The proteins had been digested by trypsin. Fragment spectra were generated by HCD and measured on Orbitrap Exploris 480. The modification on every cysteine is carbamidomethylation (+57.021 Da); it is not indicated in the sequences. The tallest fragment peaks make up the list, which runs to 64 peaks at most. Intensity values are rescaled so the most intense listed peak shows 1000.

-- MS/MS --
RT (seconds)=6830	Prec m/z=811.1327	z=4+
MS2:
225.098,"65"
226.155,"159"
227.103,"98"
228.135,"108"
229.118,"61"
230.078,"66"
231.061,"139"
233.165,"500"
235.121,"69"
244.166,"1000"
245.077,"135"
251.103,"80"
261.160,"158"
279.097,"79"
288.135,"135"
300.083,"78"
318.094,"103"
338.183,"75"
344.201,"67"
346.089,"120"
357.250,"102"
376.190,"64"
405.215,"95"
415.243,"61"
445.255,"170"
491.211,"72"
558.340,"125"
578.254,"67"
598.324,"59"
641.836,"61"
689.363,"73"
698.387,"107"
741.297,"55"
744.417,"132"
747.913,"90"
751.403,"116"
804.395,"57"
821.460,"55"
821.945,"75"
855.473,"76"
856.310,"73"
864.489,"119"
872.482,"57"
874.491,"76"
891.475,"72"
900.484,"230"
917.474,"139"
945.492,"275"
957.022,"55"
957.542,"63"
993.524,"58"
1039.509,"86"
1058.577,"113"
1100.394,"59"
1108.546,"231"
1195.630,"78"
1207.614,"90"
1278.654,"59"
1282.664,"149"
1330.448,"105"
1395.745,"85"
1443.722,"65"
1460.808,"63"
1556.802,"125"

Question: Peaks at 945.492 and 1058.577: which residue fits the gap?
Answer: They sit 113.085 apart, and that matches leucine or isoleucine (L/I) (residue mass 113.084).

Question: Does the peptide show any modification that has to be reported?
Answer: No modification to report.

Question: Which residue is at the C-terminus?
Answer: K, lysine.

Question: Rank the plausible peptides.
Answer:
1) FIDDSYDEDNDIGTFVISHIGSEDSLLPK	confident

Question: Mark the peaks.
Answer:
225.098,SH internal
226.155,y2-H2O
229.118,ID internal
230.078,DN internal
231.061,DD internal
233.165,a2
244.166,y2
245.077,DE internal
251.103,SY internal
261.160,b2
279.097,YD internal
300.083,DDS-H2O internal
318.094,DDS internal
338.183,ISH internal
357.250,y3
376.190,b3
405.215,GTFV internal
491.211,b4
578.254,b5
598.324,y11++
641.836,y12++
689.363,y13-H2O++
698.387,y13++
747.913,y14++
821.460,y15++
891.475,y17-H2O++
900.484,y17++
945.492,y9
957.022,y18++
1058.577,y10
1100.394,b9
1195.630,y11
1282.664,y12
1395.745,y13

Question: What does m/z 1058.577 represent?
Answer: The signal at m/z 1058.577 corresponds to y10, namely the last 10 residues (IGSEDSLLPK), charge 1+.

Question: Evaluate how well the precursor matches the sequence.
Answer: The calculated value is m/z 811.1319, and the resulting error is +0.9 ppm.

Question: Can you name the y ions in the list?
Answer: y2, y3, y9, y10, y11, y12, y13, y14, y15, y17 and y18.

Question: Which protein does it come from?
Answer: Vitellogenin (VG, Q27309), residues 782 to 810 (other genes whose proteins hold it: 1).